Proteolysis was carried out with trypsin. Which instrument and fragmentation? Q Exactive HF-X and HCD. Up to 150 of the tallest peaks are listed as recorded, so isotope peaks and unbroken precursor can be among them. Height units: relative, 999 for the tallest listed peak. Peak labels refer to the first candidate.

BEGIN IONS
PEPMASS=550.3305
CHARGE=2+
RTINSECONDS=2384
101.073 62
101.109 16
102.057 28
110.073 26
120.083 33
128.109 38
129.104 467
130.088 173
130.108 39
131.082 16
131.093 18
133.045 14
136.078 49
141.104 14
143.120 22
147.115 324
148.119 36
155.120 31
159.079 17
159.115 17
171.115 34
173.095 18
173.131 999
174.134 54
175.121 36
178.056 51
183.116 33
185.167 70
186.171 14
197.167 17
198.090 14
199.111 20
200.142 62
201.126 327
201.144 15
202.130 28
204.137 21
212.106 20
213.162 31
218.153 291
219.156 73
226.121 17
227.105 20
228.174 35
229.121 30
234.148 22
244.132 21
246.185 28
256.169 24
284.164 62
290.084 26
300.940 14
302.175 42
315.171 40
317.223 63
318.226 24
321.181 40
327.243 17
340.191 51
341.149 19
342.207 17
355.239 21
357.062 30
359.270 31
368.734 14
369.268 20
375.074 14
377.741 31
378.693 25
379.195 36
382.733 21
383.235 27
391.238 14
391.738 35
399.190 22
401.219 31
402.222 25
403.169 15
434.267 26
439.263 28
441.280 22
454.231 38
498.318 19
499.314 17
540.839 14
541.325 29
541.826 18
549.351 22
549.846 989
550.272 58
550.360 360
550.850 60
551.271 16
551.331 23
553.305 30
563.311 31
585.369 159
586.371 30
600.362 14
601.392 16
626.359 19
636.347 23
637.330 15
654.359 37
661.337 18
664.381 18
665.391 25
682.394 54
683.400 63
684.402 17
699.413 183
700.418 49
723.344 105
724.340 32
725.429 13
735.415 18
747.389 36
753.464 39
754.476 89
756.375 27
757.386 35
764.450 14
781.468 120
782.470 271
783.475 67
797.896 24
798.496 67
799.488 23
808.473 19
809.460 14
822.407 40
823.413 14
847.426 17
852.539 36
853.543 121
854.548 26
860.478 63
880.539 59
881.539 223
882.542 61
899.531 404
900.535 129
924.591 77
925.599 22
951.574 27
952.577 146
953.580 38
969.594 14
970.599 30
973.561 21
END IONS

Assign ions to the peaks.
147.115 y_1+, 246.185 y_2+, 359.270 y_3+, 585.369 y_5+, 699.413 y_6+, 899.531 y_8+, 201.126 b_2+, 302.175 b_3+, 129.104 y_1-H2O+, 130.088 y_1-NH3+, 183.116 b_2-H2O+, 284.164 b_3-H2O+, 383.235 b_4-H2O+, 173.131 a_2+, 541.325 precursor-H2O++, 315.171 int(TVN), 340.191 int(PEL), 341.149 int(NPE), 342.207 int(ELV), 439.263 int(PELV), 101.109 immonium K, 102.057 immonium E, 130.108 y_1-H2O+ iso1, 131.093 y_1-NH3+ iso1, 148.119 y_1+ iso1, 174.134 a_2+ iso1, 202.130 b_2+ iso1, 541.826 precursor-H2O++ iso1, 586.371 y_5+ iso1, 700.418 y_6+ iso1, 900.535 y_8+ iso1

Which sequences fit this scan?
TVTVNPELVK
Assignment confidence: very high
Apparently also in the isolation window: VKVPTEATVC(+57.02)ELSSK, 3+, precursor 549.97. Ions: 228.174 b_2+, 234.148 y_2+, 321.181 y_3+, 327.243 b_3+, 434.267 y_4+, 563.311 y_5+, 723.344 y_6+, 725.429 b_7+